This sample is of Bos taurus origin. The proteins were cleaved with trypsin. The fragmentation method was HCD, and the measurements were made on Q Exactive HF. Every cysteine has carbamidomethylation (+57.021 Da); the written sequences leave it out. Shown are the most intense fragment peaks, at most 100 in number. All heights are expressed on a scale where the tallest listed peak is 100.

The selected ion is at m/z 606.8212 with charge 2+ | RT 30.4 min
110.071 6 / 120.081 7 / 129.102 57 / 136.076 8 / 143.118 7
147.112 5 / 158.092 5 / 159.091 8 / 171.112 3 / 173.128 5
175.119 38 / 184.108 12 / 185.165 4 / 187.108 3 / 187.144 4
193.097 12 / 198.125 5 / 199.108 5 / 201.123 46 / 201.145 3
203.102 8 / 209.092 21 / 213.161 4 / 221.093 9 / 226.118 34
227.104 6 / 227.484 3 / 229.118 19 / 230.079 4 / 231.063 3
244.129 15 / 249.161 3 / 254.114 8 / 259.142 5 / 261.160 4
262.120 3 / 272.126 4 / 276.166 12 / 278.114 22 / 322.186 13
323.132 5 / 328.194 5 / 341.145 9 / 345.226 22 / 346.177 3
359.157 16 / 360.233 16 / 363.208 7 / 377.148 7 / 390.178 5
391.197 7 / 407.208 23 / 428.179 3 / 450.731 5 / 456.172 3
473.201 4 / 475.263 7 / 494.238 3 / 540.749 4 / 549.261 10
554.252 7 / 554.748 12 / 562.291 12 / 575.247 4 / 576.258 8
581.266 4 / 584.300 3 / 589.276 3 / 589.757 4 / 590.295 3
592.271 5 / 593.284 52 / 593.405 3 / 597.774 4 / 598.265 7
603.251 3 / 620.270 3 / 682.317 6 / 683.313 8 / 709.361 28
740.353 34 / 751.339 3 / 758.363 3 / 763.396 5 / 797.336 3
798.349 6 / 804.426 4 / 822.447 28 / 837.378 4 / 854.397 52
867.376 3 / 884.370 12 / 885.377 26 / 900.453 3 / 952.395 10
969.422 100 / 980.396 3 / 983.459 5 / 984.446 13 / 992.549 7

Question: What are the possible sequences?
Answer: {"GYGIIFSN[Deamidated]GKR": "very strong, 99%"}

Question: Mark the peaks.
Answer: {"y1": 175.119, "y3": 360.233, "y4": 475.263, "y5": 562.291, "y6": 709.361, "y7": 822.447, "y9": 992.549, "b2": 221.093, "b3": 278.114, "b4": 391.197, "y1-NH3": 158.092, "y6-H2O^2+": 346.177, "y7-H2O": 804.426, "a2": 193.097, "imm(F)": 120.081, "imm(Y)": 136.076}

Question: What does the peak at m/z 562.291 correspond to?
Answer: The signal at m/z 562.291 is annotated y5: the last 5 residues (SNGKR), charge 1+.

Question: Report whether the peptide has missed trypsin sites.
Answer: The enzyme failed to cut after K10, giving a count of 1.

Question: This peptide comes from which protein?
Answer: unspecific monooxygenase (CYP2C90, A0AAA9TR99), residues 109 to 119 (other genes whose proteins hold it: 1).